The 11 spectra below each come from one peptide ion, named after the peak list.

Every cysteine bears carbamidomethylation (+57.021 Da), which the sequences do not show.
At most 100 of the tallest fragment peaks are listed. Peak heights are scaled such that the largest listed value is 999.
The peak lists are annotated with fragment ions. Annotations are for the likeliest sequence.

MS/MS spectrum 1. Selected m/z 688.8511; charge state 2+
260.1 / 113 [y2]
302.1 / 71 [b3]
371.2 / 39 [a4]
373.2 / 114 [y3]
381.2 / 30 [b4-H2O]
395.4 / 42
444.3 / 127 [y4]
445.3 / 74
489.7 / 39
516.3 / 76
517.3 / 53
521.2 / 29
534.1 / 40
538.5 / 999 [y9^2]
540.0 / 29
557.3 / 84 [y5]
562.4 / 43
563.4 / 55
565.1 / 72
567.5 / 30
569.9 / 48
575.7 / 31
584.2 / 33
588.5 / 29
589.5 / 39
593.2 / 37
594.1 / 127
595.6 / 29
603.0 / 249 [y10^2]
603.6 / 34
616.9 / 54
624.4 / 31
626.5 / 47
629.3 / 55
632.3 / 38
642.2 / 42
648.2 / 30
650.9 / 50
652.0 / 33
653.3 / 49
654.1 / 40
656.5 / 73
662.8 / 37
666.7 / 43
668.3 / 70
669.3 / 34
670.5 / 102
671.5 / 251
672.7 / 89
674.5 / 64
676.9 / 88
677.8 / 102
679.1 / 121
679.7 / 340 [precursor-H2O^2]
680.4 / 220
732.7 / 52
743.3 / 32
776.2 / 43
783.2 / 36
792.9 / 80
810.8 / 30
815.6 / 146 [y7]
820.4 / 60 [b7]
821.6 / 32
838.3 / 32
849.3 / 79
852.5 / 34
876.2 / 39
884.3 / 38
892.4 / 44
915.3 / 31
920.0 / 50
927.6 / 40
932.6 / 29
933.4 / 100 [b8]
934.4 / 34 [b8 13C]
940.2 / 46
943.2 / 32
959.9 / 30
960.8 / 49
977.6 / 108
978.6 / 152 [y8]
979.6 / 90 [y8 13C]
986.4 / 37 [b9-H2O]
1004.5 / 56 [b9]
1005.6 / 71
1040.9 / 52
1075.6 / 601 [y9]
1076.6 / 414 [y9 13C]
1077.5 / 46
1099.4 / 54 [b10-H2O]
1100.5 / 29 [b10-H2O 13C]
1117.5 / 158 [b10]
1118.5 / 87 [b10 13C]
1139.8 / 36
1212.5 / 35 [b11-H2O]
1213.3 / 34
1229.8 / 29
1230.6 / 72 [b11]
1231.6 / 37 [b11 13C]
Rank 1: GDEPYEELAILK
Confidence: 99%
Order not shown by the fragments: G1-D2

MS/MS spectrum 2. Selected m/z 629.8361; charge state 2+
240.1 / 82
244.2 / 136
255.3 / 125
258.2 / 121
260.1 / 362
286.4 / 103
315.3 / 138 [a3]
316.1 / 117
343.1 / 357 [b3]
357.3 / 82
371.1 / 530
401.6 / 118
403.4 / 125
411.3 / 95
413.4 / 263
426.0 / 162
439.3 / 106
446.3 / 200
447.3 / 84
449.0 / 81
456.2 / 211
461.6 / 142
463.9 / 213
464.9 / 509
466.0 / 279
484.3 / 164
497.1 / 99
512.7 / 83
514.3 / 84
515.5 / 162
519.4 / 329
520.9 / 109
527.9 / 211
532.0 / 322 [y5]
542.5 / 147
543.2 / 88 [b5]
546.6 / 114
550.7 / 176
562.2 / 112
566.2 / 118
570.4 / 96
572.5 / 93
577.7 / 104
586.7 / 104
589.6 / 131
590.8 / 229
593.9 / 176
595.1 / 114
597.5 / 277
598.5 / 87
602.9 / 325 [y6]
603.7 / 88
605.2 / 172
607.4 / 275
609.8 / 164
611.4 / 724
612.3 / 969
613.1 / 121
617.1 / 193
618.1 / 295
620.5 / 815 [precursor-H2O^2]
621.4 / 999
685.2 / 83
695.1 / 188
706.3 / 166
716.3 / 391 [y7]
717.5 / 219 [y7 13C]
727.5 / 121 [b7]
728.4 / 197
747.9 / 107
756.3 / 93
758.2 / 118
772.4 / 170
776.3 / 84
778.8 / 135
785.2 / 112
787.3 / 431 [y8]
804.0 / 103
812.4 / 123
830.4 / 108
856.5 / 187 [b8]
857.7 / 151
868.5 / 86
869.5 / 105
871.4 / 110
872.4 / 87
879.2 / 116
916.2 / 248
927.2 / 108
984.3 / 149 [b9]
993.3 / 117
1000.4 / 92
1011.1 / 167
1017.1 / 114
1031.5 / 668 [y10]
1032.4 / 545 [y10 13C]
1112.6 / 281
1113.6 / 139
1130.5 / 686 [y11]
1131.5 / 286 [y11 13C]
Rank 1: KVDEALAEQGAK
Confidence: 99%
Order not shown by the fragments: G10-K12

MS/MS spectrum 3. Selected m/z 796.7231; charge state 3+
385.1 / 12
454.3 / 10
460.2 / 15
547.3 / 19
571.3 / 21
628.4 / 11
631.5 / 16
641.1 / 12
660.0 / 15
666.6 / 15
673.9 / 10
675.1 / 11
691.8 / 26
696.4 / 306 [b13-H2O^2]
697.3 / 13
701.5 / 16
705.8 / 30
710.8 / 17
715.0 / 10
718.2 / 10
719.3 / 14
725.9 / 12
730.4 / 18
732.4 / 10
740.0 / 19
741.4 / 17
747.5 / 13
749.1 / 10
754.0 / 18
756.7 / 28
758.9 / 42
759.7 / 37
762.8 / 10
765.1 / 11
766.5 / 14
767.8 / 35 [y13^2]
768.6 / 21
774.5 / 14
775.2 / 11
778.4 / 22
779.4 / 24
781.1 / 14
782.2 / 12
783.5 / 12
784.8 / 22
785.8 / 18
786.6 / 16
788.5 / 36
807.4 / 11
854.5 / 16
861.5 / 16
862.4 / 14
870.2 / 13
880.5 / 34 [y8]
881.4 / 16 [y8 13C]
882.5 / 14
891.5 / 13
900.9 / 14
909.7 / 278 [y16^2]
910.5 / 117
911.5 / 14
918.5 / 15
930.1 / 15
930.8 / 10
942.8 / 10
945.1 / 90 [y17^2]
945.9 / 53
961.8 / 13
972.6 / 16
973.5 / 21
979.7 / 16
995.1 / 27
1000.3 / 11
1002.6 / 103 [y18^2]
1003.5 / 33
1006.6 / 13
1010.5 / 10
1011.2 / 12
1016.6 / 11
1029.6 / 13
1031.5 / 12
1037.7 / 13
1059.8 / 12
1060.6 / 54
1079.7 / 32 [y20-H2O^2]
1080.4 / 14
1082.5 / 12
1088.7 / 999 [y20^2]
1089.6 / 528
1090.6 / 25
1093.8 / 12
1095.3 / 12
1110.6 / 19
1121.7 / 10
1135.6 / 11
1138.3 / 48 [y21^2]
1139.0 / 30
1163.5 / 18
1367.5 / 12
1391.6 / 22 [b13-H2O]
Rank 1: IVGDDAPGETWHMVFSTEGLVK
Confidence: 99%
Order not shown by the fragments: G3-D4, P7-E9, T10-V14, F15-K22

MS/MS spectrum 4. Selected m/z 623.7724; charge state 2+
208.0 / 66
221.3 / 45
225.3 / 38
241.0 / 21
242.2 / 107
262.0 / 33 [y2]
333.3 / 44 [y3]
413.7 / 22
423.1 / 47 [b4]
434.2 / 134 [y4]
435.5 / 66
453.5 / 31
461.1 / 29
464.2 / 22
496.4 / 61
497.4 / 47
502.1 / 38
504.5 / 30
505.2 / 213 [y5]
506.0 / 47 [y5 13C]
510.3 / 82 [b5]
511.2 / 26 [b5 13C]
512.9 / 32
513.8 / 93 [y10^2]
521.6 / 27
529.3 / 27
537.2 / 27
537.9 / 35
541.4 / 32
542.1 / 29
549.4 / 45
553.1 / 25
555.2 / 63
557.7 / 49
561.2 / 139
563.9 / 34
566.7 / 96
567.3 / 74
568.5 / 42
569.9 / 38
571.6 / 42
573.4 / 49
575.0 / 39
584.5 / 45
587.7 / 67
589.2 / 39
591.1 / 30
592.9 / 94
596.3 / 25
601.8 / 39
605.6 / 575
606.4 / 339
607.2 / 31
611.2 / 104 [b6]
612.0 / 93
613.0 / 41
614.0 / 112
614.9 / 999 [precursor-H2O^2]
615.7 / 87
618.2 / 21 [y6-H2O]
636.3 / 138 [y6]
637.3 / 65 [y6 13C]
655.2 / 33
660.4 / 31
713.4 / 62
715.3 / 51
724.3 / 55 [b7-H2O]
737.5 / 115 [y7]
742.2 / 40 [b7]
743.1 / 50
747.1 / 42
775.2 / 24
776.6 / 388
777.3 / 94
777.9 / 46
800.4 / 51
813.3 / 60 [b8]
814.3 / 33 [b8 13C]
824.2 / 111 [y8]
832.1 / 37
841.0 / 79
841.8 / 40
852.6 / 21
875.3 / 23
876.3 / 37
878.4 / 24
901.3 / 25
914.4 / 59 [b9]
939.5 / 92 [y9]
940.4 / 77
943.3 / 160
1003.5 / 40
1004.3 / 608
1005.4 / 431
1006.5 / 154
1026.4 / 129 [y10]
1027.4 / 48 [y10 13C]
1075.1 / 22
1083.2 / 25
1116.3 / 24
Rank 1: GYSDSTMATASR
Confidence: 99%
Order not shown by the fragments: G1-Y2, S11-R12

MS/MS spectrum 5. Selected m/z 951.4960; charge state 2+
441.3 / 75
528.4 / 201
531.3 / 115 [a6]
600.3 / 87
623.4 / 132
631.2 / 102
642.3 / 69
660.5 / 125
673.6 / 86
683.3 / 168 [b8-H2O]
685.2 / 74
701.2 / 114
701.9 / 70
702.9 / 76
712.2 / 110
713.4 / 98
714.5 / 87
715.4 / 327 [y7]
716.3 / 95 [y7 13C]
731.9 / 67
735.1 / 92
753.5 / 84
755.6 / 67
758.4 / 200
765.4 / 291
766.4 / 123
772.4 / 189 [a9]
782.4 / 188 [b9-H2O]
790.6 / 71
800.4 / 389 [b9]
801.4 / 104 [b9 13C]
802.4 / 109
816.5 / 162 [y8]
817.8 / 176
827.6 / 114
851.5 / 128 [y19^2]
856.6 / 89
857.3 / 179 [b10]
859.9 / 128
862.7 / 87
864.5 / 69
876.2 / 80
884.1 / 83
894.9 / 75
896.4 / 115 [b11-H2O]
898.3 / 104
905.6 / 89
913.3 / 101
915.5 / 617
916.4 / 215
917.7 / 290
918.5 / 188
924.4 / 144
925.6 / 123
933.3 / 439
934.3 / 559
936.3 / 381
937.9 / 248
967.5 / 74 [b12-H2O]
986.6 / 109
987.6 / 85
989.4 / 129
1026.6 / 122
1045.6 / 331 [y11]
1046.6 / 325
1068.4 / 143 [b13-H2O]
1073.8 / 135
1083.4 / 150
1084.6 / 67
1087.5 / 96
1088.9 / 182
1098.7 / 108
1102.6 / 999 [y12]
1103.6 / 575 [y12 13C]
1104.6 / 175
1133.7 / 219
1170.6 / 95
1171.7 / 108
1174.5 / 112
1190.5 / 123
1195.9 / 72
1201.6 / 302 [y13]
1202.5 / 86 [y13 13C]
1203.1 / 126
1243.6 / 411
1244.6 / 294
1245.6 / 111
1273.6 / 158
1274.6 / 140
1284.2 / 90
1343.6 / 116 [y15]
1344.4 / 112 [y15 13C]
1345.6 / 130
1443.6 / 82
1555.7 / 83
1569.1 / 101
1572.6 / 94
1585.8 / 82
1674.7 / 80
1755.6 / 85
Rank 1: VTDSGVAAVGGATTPDATIAK
Confidence: 99%
Order not shown by the fragments: V1-T2, D3-V6, G11-T13, P15-K21

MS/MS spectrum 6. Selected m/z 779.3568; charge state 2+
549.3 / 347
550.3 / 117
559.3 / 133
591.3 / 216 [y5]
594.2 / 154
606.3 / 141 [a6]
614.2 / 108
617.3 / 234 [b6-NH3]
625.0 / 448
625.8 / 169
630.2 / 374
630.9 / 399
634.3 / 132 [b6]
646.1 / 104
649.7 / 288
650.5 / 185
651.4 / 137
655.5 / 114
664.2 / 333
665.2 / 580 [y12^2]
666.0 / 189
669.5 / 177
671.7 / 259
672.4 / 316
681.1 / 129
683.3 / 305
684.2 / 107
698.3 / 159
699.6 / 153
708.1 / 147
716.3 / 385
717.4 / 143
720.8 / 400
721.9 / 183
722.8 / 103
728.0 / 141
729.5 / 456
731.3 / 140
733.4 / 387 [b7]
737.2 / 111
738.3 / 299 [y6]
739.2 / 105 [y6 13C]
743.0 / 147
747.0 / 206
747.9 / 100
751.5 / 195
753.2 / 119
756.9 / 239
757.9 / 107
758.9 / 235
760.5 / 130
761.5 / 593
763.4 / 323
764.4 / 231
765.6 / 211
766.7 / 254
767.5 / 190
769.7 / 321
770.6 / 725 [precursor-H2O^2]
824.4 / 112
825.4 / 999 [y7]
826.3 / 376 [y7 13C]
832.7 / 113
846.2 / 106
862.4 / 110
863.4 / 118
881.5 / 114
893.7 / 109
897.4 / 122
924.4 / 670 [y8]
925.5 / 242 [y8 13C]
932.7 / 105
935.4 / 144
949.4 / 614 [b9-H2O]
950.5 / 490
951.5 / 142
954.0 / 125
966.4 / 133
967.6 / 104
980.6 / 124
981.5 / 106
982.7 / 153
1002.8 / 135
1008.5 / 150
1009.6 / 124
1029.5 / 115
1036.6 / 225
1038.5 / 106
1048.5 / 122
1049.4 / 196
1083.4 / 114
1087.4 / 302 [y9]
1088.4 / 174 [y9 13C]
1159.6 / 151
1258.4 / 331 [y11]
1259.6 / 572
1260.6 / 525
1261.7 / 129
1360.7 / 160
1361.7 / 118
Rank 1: DLAGNYVSFDEAEK
Confidence: 99%
Order not shown by the fragments: D1-L2, G4-N5, D10-K14

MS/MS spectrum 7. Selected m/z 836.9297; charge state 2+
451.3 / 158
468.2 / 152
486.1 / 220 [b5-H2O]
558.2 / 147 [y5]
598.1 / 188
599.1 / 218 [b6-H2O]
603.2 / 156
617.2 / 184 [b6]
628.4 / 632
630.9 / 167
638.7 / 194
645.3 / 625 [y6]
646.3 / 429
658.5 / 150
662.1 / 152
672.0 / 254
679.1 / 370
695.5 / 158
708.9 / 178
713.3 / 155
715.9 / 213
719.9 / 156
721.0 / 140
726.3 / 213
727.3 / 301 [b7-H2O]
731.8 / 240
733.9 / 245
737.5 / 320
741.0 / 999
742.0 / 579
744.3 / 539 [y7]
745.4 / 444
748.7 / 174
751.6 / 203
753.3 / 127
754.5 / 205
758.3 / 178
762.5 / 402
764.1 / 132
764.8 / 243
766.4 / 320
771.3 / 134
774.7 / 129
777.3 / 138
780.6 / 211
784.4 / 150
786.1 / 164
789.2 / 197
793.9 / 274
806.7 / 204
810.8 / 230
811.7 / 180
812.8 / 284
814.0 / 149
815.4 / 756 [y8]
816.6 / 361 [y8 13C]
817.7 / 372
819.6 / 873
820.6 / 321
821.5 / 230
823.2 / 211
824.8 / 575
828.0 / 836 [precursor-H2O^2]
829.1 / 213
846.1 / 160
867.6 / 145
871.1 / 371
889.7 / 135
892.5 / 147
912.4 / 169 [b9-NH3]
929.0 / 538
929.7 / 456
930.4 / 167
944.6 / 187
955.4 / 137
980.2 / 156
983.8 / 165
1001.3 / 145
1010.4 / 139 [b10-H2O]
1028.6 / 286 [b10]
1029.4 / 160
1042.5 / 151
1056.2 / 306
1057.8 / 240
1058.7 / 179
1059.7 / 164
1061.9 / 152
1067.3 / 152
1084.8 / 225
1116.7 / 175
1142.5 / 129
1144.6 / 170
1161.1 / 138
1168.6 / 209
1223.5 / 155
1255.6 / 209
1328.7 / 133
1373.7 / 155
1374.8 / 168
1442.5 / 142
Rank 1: EDGSDIQLAVSNLVGR
Confidence: 90%
Order not shown by the fragments: E1-I6, Q7-L8, N12-R16

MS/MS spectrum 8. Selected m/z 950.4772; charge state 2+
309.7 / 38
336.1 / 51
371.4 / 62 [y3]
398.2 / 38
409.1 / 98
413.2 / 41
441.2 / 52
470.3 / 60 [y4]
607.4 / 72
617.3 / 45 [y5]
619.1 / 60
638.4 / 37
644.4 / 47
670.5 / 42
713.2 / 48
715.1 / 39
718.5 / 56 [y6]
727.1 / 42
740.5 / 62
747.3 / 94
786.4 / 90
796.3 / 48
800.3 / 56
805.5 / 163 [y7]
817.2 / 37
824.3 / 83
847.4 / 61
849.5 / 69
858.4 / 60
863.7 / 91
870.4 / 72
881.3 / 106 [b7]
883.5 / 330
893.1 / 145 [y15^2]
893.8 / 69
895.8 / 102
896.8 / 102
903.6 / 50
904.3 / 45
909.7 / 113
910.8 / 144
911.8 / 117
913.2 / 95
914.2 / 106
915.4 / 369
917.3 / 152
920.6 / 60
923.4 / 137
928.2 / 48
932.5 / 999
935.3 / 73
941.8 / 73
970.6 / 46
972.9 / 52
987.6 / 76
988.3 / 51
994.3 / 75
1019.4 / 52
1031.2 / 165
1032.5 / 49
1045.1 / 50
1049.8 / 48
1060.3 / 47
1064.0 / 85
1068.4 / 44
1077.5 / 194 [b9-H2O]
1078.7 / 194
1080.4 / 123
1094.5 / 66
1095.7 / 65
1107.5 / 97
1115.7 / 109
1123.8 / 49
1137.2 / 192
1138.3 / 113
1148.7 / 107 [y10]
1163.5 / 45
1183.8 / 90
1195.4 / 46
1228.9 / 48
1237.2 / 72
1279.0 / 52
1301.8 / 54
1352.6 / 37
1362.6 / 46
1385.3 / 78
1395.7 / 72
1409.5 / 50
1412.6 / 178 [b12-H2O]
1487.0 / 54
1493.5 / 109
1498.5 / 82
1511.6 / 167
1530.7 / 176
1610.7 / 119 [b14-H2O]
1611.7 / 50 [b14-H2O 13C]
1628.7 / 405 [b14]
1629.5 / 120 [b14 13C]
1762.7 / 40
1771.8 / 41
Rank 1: DWLSSYETLSTFVVPR
Confidence: 99%
Order not shown by the fragments: W2-Y6, T8-L9, P15-R16

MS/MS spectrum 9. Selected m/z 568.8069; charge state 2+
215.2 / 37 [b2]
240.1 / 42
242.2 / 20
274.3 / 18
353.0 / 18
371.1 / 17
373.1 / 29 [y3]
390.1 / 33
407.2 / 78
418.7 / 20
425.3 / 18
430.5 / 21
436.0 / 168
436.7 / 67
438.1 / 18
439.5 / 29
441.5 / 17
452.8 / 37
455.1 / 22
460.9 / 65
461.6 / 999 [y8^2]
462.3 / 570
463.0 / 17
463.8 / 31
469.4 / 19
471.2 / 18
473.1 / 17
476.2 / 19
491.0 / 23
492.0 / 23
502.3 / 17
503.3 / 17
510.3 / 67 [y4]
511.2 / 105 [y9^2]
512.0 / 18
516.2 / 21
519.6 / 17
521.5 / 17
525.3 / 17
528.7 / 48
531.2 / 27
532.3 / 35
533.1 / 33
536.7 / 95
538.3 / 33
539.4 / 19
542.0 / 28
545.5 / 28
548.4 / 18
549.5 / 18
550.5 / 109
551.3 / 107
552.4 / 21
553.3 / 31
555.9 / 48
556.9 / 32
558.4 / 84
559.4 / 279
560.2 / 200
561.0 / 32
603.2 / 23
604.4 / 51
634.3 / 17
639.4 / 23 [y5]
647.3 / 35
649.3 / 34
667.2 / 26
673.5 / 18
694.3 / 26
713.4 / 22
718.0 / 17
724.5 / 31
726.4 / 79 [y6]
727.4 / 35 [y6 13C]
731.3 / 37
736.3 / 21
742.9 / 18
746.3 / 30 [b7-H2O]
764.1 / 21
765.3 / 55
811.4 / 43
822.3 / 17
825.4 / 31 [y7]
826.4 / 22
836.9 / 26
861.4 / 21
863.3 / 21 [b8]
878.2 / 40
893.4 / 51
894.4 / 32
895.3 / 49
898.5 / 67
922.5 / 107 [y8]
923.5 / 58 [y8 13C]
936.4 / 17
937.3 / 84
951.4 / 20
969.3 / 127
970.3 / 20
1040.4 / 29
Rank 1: DVPVSEHVVR
Confidence: 99%
Order not shown by the fragments: V9-R10

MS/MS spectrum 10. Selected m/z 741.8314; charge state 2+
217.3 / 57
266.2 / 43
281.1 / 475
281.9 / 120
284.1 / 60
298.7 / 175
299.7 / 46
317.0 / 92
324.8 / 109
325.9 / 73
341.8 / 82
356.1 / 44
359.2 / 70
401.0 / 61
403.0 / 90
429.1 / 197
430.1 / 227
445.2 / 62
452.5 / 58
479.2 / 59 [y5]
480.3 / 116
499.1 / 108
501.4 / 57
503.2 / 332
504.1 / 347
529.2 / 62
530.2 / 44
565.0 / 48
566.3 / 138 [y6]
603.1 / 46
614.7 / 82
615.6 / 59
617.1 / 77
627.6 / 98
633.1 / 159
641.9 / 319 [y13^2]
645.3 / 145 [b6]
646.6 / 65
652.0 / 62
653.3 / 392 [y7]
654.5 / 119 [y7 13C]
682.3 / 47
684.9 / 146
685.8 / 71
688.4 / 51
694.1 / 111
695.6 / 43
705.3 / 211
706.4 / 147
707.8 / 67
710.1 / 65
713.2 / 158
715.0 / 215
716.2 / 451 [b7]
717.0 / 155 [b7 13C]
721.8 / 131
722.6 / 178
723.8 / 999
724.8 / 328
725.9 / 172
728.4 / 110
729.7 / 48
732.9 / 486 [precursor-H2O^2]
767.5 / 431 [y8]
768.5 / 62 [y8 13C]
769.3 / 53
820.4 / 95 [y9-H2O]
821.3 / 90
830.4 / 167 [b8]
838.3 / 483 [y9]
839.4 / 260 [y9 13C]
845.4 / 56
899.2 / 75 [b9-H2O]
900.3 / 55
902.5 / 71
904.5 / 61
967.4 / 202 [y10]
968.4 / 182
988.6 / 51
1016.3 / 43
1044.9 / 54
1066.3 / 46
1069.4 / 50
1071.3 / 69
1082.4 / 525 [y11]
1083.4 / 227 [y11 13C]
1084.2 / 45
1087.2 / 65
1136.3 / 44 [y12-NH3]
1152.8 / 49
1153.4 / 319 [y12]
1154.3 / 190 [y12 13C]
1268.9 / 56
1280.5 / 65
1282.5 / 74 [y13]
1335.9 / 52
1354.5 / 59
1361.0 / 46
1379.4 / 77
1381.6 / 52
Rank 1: ISEADEANSSTSSGK
Confidence: 99%
Order not shown by the fragments: I1-S2, T11-K15

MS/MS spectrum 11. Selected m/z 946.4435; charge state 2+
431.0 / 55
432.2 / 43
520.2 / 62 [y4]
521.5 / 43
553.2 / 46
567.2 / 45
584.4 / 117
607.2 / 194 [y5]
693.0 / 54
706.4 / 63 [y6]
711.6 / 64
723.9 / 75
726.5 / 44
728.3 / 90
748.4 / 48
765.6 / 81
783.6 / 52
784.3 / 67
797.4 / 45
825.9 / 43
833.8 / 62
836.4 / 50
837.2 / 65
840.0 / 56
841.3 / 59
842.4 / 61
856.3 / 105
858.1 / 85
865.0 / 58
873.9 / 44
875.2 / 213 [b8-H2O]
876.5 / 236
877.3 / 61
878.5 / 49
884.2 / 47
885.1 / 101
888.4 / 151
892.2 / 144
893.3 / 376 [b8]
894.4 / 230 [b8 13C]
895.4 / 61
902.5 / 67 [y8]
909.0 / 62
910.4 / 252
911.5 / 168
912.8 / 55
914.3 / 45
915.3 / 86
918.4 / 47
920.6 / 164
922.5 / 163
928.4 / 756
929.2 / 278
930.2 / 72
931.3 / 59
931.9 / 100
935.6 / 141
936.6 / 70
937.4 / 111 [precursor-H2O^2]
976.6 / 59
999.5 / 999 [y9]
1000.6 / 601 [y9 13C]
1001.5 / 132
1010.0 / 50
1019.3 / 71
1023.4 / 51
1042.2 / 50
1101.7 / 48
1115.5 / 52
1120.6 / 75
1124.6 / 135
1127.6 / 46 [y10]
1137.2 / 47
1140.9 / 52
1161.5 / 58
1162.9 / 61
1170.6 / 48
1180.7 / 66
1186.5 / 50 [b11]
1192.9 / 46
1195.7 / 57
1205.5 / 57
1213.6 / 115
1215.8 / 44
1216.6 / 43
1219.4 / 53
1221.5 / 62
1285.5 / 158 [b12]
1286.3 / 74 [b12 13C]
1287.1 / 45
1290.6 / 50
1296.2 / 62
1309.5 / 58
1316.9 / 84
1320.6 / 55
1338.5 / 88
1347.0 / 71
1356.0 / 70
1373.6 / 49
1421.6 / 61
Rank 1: SQESDMSQPPVVSPFEK
Confidence: 90%
Order not shown by the fragments: S1-S7, P10-V11, P14-K17

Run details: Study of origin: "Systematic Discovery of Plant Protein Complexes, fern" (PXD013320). The biological source of the sample is Ceratopteris richardii. Frozen fronds powdered, extracted in Tris/NaCl/NP40 buffer, fractionated by SEC (BioSep SEC-s4000), SP3 bead digestion with trypsin, C18 desalting, Orbitrap Fusion data-dependent CID, 75 min gradient. Proteins were digested with trypsin. Mass spectrometer used: Orbitrap Fusion. MS2 resolution: low (0.5 m/z tolerance).